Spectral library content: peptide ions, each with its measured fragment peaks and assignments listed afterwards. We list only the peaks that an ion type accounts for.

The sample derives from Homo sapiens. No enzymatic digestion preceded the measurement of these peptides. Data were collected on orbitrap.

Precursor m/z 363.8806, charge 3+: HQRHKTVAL
132.102 85 y1
203.140 18 y2
249.099 9 b2-17
266.126 16 b2
280.147 7 b4^2
335.681 11 b5-17^2
394.229 7 a3
405.200 8 b3-17
422.226 21 b3
435.247 11 b7-18^2
444.252 11 b7^2
479.770 7 b8^2
531.291 10 a4
550.321 15 internal-QRHK
559.285 28 b4
687.382 100 b5
760.436 16 a6
770.417 51 b6-18
788.430 28 b6
940.524 6 b8-18
Confidence in the match: 0.99

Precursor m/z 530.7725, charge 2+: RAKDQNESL
132.102 40 y1
199.072 9 internal-ES-18
201.124 13 y2-18
217.083 8 internal-ES
219.135 52 y2
228.146 45 b2
244.094 22 internal-DQ
291.654 12 b5-17^2
356.242 13 b3
412.706 9 b7-18^2
453.258 10 b4-18
456.220 12 b8-18^2
456.714 24 b8-17^2
471.269 79 b4
571.334 12 a5
582.301 19 b5-17
599.328 77 b5
685.376 14 a6
696.345 58 b6-17
713.372 70 b6
814.419 100 a7
825.385 53 b7-17
842.414 86 b7
901.451 17 a8
912.422 12 b8-17
929.445 48 b8
Confidence in the match: 0.99

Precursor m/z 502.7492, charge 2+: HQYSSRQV
136.076 4 imm(Y)
228.135 4 y2-18
229.119 4 y2-17
246.145 3 y2
249.099 21 b2-17
264.135 4 internal-QY-28
266.125 21 b2
292.130 2 internal-QY
331.173 3 internal-SSR
385.221 5 y3-17
411.179 5 b3-18
489.279 5 y4
494.237 8 prec-17^2
559.285 2 y5-17
576.311 22 y5
721.363 4 y6-18
722.355 5 y6-17
739.375 100 y6
742.330 5 b6-17
759.358 4 b6
849.422 17 y7-18
850.410 18 y7-17
867.434 97 y7
870.387 22 b7-17
1004.492 12 prec
Confidence in the match: 0.99

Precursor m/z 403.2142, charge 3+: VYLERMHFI
120.081 83 imm(F)
132.102 5 y1
136.076 100 imm(Y)
235.145 13 a2
249.161 11 internal-YL-28
263.140 2 b2
269.107 2 internal-MH
277.156 3 internal-YL
279.171 9 y2
285.134 2 internal-HF
399.236 5 internal-LER
530.276 3 internal-LERM
554.250 3 internal-ERMH
562.299 12 internal-YLER
703.375 4 y5
814.402 3 y6-18
832.414 29 y6
928.472 2 y7-17
945.500 18 y7
Confidence in the match: 0.99

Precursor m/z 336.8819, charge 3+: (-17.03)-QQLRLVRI
240.099 6 b2
271.178 8 y2-17
288.204 11 y2
387.272 41 y3
491.275 7 b4-18
492.258 7 b4-17
500.356 28 y4
509.285 4 b4
639.431 8 y5-17
656.458 100 y5
769.542 34 y6
877.537 64 b7
880.574 25 y7-17
897.601 10 y7
Confidence in the match: 0.99